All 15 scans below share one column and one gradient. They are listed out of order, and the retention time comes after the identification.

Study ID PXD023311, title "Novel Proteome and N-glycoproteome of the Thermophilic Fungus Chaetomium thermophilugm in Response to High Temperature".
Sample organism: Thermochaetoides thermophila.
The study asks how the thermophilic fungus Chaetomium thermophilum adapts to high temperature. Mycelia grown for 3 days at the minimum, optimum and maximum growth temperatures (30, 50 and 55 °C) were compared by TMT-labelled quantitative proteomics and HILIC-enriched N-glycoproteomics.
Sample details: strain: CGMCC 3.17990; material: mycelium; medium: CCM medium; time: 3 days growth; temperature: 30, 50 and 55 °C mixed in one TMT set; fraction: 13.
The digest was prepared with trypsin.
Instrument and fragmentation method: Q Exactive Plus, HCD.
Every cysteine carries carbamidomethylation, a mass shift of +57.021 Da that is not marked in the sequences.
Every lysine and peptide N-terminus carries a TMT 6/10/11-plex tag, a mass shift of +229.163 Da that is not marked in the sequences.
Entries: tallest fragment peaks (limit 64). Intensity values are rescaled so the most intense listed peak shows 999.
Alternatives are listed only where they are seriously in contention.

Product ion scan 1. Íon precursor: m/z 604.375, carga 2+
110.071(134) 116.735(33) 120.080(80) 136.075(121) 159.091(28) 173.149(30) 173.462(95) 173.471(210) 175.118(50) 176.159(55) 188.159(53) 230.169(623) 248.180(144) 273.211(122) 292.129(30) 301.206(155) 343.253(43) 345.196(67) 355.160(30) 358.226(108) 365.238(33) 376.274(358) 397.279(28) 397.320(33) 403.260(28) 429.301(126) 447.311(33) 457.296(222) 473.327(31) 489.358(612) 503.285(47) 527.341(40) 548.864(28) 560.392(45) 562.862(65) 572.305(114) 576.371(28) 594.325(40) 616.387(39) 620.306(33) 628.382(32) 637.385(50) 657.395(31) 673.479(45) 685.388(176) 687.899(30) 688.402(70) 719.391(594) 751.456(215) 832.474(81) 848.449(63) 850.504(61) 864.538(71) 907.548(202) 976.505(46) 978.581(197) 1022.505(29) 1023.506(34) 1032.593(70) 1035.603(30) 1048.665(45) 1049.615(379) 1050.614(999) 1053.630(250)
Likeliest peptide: AGVFDLK
Reliability: 90%
Fragment assignments:
ion	m/z
tag ion	230.169
y2	489.358
b5	719.391
y1	376.274
b3	457.296
y4	751.456
y6	907.548
b1	301.206
a3	429.301
a1	273.211
b2	358.226
b6	832.474
imm(F)	120.080
RT: 24.8 min

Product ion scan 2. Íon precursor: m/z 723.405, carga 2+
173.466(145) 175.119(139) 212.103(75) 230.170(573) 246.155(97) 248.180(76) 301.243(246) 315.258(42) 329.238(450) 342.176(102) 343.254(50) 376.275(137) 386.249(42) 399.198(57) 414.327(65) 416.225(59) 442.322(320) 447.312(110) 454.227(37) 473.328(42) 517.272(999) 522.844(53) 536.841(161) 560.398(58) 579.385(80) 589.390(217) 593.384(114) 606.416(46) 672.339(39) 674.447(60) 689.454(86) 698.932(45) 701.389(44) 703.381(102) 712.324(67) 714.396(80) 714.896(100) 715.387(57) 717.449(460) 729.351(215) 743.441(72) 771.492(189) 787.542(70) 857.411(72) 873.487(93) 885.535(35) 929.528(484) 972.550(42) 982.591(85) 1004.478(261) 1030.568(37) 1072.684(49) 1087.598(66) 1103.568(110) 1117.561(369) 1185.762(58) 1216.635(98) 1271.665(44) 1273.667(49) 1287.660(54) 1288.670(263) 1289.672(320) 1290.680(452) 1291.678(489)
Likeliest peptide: VIFQPDTGPSR
Reliability: 90%
Fragment assignments:
ion	m/z
y5	517.272
tag ion	230.170
b6	929.528
b4	717.449
b1	329.238
y10	1117.561
b2	442.322
y9	1004.478
a1	301.243
b3	589.390
y7	729.351
y1	175.119
y3-NH3	342.176
precursor-H2O++ M+1	714.896
a4	689.454
precursor-H2O++	714.396
y8	857.411
y7-NH3	712.324
b8	1087.598
a2	414.327
y4	416.225
y4-NH3	399.198
b7	1030.568
Probably co-isolated: ISSADVAVVEAR/2 at m/z 723.41, with y2 246.155, b5 703.381, y7 743.441, b7 873.487, b8 972.550, y11 1103.568
RT: 20.1 min

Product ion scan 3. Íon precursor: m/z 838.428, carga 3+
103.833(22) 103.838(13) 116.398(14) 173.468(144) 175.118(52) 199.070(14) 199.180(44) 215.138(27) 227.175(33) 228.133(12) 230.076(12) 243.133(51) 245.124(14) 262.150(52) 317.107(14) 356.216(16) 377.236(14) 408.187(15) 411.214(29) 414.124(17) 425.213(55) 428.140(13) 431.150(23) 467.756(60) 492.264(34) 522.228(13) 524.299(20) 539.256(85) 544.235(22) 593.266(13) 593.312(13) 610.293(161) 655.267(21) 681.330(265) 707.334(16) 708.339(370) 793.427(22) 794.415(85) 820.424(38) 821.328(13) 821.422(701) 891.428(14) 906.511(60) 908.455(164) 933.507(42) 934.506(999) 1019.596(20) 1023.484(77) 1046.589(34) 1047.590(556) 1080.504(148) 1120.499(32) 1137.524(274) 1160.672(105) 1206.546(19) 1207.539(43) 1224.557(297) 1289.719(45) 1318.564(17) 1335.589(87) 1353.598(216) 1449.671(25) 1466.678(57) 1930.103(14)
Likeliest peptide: FDTDLLLIESGGDNLAANYSR
Reliability: 99%
Fragment assignments:
ion	m/z
b6	934.506
b5	821.422
b7	1047.590
b4	708.339
y12	1224.557
y11	1137.524
y6	681.330
y13	1353.598
y8	908.455
y5	610.293
y10	1080.504
b8	1160.672
y13-H2O	1335.589
y7	794.415
y4	539.256
y9	1023.484
a6	906.511
y14	1466.678
y3	425.213
y1	175.118
y2	262.150
internal-IE	243.133
b9	1289.719
internal-LL-CO	199.180
y12-NH3	1207.539
b2	492.264
internal-LL	227.175
y11-NH3	1120.499
internal-IE-CO	215.138
a5	793.427
a7	1019.596
y12-H2O	1206.546
internal-LIE	356.216
y3-NH3	408.187
y8-NH3	891.428
y2-NH3	245.124
b1	377.236
internal-SGGD	317.107
b3	593.312
y5-NH3	593.266
y4-NH3	522.228
internal-DN	230.076
internal-NL	228.133
RT: 33.9 min

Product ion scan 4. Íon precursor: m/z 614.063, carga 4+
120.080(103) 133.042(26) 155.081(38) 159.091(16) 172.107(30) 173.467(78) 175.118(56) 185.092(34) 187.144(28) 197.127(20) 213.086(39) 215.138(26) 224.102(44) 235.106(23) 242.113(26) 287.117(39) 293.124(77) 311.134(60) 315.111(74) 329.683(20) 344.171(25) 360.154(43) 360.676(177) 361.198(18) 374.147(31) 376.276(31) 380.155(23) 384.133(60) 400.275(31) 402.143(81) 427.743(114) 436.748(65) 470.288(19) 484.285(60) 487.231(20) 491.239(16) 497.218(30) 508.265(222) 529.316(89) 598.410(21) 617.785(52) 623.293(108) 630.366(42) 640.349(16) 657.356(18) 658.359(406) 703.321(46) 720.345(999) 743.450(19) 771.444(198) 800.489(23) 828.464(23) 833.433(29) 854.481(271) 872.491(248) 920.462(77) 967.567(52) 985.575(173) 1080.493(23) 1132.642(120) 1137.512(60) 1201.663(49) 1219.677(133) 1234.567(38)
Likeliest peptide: GLEELTLFSPGCSIPDFWR
Reliability: 99%
Fragment assignments:
ion	m/z
y5	720.345
b4	658.359
b6-H2O	854.481
b6	872.491
y3	508.265
b5	771.444
y5++	360.676
b7	985.575
b9	1219.677
b8	1132.642
y4	623.293
imm(F)	120.080
b3	529.316
internal-SPGC	402.143
y7	920.462
internal-PGC	315.111
y9	1137.512
y1	175.118
y10++	617.785
b7-H2O	967.567
b9-H2O	1201.663
y5-NH3	703.321
internal-SPG-H2O	224.102
internal-PDF	360.154
a4	630.366
internal-PD	213.086
y10	1234.567
internal-PG	155.081
internal-SP	185.092
b2	400.275
y6	833.433
internal-LT-CO	187.144
internal-SPG	242.113
imm(C(cam))	133.042
internal-LT	215.138
y2-NH3	344.171
y8	1080.493
internal-FS	235.106
internal-LT-H2O	197.127
a5	743.450
y2	361.198
b4-H2O	640.349
imm(W)	159.091
y3-NH3	491.239
RT: 35.9 min

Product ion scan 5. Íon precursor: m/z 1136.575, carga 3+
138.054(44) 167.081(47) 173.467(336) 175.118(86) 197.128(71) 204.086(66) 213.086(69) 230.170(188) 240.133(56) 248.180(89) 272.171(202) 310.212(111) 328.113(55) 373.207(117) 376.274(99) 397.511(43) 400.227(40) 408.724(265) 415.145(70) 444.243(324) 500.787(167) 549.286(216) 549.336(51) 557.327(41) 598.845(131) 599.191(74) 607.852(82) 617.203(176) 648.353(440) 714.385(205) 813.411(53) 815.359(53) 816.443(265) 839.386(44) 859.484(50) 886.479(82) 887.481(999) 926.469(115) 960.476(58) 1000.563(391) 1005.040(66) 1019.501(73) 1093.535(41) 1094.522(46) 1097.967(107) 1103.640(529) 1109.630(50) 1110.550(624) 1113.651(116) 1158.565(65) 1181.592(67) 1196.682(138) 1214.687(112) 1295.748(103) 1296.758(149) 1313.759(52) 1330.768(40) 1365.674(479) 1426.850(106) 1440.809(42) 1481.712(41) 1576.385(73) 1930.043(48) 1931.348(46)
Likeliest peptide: GFDVPAAIITVLPDDSSDPSAPSPDSNLQPR
Reliability: 99%
Fragment assignments:
ion	m/z
b7	887.481
y10	1110.550
y13	1365.674
b4	648.353
b8	1000.563
b6	816.443
b3	549.286
y6	714.385
y2	272.171
tag ion	230.170
internal-PDDSSD	617.203
b11-H2O M+1	1296.758
b10-H2O	1196.682
b9	1113.651
y8	926.469
b10	1214.687
internal-VLP	310.212
b12	1426.850
b11-H2O	1295.748
y1	175.118
internal-VP	197.128
internal-PDDS	415.145
internal-PD	213.086
y11	1181.592
internal-PAA	240.133
internal-PDD	328.113
b11	1313.759
a7	859.484
y10-NH3	1093.535
y3	400.227
RT: 33.3 min

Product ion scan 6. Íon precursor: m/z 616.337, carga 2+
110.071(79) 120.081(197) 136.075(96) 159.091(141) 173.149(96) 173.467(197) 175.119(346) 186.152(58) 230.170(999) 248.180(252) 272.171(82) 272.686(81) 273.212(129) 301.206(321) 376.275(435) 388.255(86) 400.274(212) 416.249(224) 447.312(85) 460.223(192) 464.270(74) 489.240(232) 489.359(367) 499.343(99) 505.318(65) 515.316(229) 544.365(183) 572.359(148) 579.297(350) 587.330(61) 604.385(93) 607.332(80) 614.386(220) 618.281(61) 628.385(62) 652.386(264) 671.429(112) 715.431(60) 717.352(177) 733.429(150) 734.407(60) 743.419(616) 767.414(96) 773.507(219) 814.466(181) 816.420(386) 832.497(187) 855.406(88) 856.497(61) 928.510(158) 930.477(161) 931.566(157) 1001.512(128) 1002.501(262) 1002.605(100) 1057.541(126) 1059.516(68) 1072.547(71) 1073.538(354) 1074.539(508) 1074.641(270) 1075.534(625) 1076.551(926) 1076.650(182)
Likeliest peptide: WVVEANER
Reliability: 90%
Fragment assignments:
ion	m/z
tag ion	230.170
y7	816.420
y1	175.119
y4	489.240
b2	515.316
b1	416.249
b3	614.386
b5	814.466
y6	717.352
b6	928.510
imm(W)	159.091
b7	1057.541
a1	388.255
precursor-H2O++	607.332
y5	618.281
Probably co-isolated: AVVEDLK/2 at m/z 616.39, with y1 376.275, b2 400.274, y2 489.359, b3 499.343, y3 604.385, b4 628.385, y4 733.429, y5 832.497, b6 856.497, y6 931.566
RT: 19.1 min

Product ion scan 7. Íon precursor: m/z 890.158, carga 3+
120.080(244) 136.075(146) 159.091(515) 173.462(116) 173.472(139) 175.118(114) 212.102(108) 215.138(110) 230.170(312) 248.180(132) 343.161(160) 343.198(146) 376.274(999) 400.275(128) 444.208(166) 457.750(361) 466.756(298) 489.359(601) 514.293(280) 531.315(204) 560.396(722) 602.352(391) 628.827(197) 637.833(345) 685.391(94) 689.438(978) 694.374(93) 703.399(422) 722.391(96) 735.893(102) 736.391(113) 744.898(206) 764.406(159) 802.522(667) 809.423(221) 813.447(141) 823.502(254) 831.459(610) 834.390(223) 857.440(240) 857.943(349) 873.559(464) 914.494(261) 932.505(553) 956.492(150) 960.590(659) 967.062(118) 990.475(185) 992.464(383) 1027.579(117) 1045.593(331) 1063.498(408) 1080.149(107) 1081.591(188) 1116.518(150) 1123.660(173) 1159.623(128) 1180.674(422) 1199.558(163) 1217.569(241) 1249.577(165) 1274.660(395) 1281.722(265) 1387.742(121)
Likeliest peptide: AVMATQTLNDLTGYSAIEAIK
Reliability: 99%
Fragment assignments:
ion	m/z
y1	376.274
y4	689.438
y3	560.396
y5	802.522
y7	960.590
b6	831.459
y2	489.359
b7	932.505
y6	873.559
y9	1180.674
b5	703.399
b10	1274.660
b4	602.352
b8	1045.593
tag ion	230.170
y10	1281.722
b7-H2O	914.494
b3	531.315
y8	1123.660
internal-TLND	444.208
internal-LND	343.161
imm(Y)	136.075
internal-QTL	343.198
b6-H2O	813.447
b2	400.275
b9	1159.623
b11	1387.742
b8-H2O	1027.579
internal-TL	215.138
b5-H2O	685.391
RT: 33.1 min

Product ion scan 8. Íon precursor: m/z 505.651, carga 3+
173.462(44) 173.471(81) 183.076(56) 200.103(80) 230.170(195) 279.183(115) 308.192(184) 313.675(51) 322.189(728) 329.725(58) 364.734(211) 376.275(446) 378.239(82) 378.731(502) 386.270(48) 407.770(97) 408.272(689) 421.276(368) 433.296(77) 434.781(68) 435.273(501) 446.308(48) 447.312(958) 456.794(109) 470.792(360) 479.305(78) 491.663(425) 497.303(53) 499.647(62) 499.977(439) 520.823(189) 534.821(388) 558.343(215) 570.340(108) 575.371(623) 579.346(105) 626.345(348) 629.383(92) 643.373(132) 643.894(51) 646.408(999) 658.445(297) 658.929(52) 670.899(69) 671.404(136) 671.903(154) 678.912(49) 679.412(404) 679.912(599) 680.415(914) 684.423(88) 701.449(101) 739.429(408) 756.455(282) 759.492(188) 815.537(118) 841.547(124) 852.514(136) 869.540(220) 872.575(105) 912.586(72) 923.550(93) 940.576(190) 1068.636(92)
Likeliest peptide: RQELIAQAK
Reliability: 99%
Fragment assignments:
ion	m/z
y4	646.408
y2	447.312
b3++	322.189
y3	575.371
b4++	378.731
b5++	435.273
y1	376.275
precursor-NH3+++	499.977
b4-NH3	739.429
b7++	534.821
b6++	470.792
b3-NH3	626.345
b4	756.455
b5	869.540
y3-NH3	558.343
tag ion	230.170
b6	940.576
y5	759.492
b5-NH3	852.514
b3	643.373
a5	841.547
b8++	570.340
y6	872.575
b6-NH3	923.550
y4-NH3	629.383
b7	1068.636
internal-AQ	200.103
a6	912.586
precursor-H2O+++	499.647
b2-NH3	497.303
b3-NH3++	313.675
b1	386.270
RT: 12.4 min

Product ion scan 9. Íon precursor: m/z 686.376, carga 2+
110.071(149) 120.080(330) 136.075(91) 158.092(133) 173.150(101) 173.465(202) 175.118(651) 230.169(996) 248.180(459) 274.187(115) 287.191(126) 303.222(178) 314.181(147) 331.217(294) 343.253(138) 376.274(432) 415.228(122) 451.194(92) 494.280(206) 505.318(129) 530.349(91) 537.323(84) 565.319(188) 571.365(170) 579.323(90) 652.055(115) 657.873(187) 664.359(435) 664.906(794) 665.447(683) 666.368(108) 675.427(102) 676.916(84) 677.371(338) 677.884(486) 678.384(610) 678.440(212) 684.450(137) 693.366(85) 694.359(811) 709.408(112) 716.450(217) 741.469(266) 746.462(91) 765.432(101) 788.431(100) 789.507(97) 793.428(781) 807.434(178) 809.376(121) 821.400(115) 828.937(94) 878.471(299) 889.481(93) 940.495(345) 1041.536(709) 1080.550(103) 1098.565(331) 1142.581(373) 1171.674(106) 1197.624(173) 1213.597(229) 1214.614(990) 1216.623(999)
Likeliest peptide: TYAEVFTGVR
Reliability: 99%
Fragment assignments:
ion	m/z
tag ion	230.169
b4	694.359
b5	793.428
b7	1041.536
y1	175.118
b6	940.495
precursor-H2O++	677.371
b8	1098.565
imm(F)	120.080
y8	878.471
b1	331.217
b2	494.280
b3	565.319
a1	303.222
y7	807.434
b9	1197.624
y3-NH3	314.181
y1-NH3	158.092
y4-NH3	415.228
y2	274.187
a4	666.368
b8-H2O	1080.550
a5	765.432
imm(Y)	136.075
y5	579.323
a3	537.323
RT: 23.4 min

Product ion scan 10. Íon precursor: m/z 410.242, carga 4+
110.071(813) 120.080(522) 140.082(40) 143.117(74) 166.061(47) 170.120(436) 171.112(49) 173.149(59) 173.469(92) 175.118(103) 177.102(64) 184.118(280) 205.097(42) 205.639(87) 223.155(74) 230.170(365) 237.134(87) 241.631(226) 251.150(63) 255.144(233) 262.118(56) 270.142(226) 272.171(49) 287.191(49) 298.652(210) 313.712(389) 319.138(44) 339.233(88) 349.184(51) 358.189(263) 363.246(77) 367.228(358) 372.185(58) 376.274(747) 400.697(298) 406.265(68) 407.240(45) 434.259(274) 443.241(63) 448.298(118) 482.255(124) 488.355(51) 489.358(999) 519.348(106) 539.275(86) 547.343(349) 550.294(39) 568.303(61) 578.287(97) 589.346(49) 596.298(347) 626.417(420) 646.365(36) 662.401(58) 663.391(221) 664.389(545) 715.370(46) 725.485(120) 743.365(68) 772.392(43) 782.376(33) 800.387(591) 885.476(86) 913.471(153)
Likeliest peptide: HDGGFGIVHLK
Reliability: 99%
Fragment assignments:
ion	m/z
y2	489.358
imm(H)	110.071
y1	376.274
b6	800.387
imm(F)	120.080
y3	626.417
y3++	313.712
tag ion	230.170
b1	367.228
b4	596.298
b6++	400.697
b1++	184.118
b3++	270.142
b2++	241.631
b4++	298.652
b7	913.471
b2	482.255
y4	725.485
y6++	448.298
b4-H2O	578.287
a1	339.233
internal-VH	237.134
b3	539.275
a7	885.476
y4++	363.246
internal-GI-CO	143.117
internal-HL-CO	223.155
b5	743.365
internal-GF-CO	177.102
internal-HL	251.150
a4	568.303
b5++	372.185
internal-GGF	262.118
internal-GI	171.112
a5	715.370
internal-GIVH	407.240
internal-GGFG	319.138
a6	772.392
internal-GF	205.097
b6-H2O	782.376
RT: 18.1 min

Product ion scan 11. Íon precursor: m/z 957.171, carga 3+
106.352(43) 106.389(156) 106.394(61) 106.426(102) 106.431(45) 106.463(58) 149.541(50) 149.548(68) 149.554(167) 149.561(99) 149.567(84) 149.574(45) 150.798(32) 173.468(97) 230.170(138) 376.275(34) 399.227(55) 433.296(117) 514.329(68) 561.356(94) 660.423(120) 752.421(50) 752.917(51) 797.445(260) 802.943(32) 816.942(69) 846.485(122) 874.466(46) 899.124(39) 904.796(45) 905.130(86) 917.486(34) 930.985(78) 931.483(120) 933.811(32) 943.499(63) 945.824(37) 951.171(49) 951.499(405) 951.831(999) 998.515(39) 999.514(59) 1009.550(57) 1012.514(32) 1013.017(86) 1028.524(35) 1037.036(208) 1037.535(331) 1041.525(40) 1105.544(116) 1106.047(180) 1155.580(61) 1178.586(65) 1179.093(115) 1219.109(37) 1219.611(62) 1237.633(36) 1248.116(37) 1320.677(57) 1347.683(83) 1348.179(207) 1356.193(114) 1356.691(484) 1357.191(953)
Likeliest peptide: AGRPADYKGEENNYGEVQGK
Reliability: 99%
Fragment assignments:
ion	m/z
precursor-NH3+++ M+1	951.831
precursor-NH3+++	951.499
y14++ M+1	1037.535
b6	797.445
y14++	1037.036
b16++ M+1	1106.047
tag ion	230.170
y6	846.485
y4	660.423
b13++ M+1	931.483
y2	433.296
b16++	1105.544
y17++ M+1	1179.093
y3	561.356
b13++	930.985
b11++	816.942
b3	514.329
y17++	1178.586
b18++ M+1	1219.611
y7	1009.550
b6++	399.227
b10++ M+1	752.917
b10++	752.421
precursor-H2O+++	951.171
b18++	1219.109
y9	1237.633
y14-NH3++	1028.524
y1	376.275
b14++	1012.514
RT: 12.5 min

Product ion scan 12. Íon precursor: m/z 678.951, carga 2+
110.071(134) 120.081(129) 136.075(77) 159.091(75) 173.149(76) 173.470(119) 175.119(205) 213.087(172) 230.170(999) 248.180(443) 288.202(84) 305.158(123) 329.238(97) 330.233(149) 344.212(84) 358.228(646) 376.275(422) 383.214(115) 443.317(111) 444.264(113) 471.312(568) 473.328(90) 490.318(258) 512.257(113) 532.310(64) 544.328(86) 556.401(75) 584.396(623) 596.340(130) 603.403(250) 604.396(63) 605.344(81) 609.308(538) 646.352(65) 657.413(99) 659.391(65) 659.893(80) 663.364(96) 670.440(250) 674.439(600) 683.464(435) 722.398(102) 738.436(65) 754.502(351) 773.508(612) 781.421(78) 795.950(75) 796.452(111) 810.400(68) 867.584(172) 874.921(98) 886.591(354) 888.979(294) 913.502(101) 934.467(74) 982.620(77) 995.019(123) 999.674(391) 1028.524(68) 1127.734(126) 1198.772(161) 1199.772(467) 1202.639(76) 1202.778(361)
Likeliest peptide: QLIVALNK
Reliability: 99%
Fragment assignments:
ion	m/z
tag ion	230.170
b1	358.228
b3	584.396
y5	773.508
y4	674.439
b2	471.312
b4	683.464
y1	376.275
y7	999.674
y6	886.591
b5	754.502
y2	490.318
y3	603.403
precursor-NH3++	670.440
b6	867.584
a1	330.233
a2	443.317
y4-NH3	657.413
a3	556.401
RT: 25.2 min

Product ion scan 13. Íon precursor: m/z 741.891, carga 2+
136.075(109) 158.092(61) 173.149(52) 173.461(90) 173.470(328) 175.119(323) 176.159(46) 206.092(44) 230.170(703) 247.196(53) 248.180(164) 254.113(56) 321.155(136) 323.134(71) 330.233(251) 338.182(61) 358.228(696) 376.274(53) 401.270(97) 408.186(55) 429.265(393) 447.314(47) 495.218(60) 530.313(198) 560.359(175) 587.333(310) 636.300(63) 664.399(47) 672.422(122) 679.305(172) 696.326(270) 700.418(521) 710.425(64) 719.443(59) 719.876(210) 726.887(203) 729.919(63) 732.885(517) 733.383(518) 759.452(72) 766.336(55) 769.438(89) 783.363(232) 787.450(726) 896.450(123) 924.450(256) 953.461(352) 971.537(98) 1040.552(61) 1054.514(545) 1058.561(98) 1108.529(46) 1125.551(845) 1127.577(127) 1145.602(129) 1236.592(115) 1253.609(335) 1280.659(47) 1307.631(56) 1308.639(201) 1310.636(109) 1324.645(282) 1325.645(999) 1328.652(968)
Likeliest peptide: QATGLSPSSSYR
Reliability: 99%
Fragment assignments:
ion	m/z
y11	1125.551
b6	787.450
tag ion	230.170
b1	358.228
y10	1054.514
b5	700.418
precursor-NH3++	733.383
precursor-H2O++	732.885
b2	429.265
y9	953.461
y1	175.119
b4	587.333
y6	696.326
a1	330.233
y7	783.363
b3	530.313
y6-NH3	679.305
y2-NH3	321.155
b10	1145.602
b10-H2O	1127.577
y8	896.450
a5	672.422
imm(Y)	136.075
b8	971.537
b9	1058.561
a2	401.270
b6-H2O	769.438
a6	759.452
b9-H2O	1040.552
y1-NH3	158.092
y2	338.182
y4-NH3	495.218
y7-NH3	766.336
y3-NH3	408.186
y11-NH3	1108.529
RT: 12.2 min

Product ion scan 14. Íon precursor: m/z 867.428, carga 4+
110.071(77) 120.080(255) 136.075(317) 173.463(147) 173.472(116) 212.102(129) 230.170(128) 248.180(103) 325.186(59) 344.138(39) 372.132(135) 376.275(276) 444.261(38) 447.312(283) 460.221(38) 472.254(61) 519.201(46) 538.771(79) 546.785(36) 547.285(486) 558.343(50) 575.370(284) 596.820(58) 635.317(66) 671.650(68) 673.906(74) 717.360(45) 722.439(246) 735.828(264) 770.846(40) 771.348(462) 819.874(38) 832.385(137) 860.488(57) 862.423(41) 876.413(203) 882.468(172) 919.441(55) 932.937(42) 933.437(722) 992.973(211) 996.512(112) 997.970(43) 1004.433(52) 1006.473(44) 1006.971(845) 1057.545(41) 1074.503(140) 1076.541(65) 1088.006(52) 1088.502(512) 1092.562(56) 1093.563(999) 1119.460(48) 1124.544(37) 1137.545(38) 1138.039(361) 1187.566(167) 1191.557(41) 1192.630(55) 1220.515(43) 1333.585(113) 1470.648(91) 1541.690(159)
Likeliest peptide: DDVGTDGDDTIHAPINFYVVPNCFQAK
Reliability: 99%
Fragment assignments:
ion	m/z
y7	1093.563
b17++	1006.971
b16++	933.437
b18++	1088.502
y7++	547.285
b13++	771.348
b19++	1138.039
imm(Y)	136.075
y3	575.370
y2	447.312
y1	376.275
b12++	735.828
imm(F)	120.080
y4	722.439
b15++	876.413
y5	882.468
b20++	1187.566
b13	1541.690
b6	832.385
internal-PNC	372.132
internal-PN	212.102
tag ion	230.170
b11	1333.585
y6	996.512
b12	1470.648
y7-NH3++	538.771
imm(H)	110.071
internal-PINFY	635.317
y7-NH3	1076.541
internal-PINF	472.254
internal-PIN	325.186
y8++	596.820
y8	1192.630
b8	1004.433
y3-NH3	558.343
b9	1119.460
internal-PNCF	519.201
b5	717.360
b10	1220.515
b17-H2O++	997.970
b2	460.221
b14++	819.874
RT: 30.1 min

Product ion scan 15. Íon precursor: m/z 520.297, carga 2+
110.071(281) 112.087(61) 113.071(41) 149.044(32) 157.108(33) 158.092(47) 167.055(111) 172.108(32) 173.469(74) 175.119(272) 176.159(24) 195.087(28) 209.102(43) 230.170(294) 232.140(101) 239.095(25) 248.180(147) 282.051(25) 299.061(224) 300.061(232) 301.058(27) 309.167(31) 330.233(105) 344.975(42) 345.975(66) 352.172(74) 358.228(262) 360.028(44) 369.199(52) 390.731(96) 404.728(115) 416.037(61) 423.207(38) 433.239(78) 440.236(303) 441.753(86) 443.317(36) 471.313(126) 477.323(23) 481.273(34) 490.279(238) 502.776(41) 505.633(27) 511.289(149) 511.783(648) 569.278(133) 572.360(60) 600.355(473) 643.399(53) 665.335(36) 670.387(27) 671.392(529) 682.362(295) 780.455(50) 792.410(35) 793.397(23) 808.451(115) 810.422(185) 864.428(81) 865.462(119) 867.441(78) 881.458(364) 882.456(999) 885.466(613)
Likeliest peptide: QLEAHGR
Reliability: 99%
Fragment assignments:
ion	m/z
precursor-NH3++	511.783
b4	671.392
b3	600.355
y4	440.236
y6	682.362
tag ion	230.170
imm(H)	110.071
y1	175.119
b1	358.228
precursor-H2O++	511.289
y5	569.278
b2	471.313
b5++	404.728
b5	808.451
a1	330.233
y2	232.140
b6++	433.239
y3-NH3	352.172
imm(R-NH3)	112.087
a3	572.360
a4	643.399
y3	369.199
a5	780.455
y1-NH3	158.092
internal-AH	209.102
y4-NH3	423.207
a2	443.317
y6-NH3	665.335
y1-H2O	157.108
internal-HG	195.087
RT: 6.3 min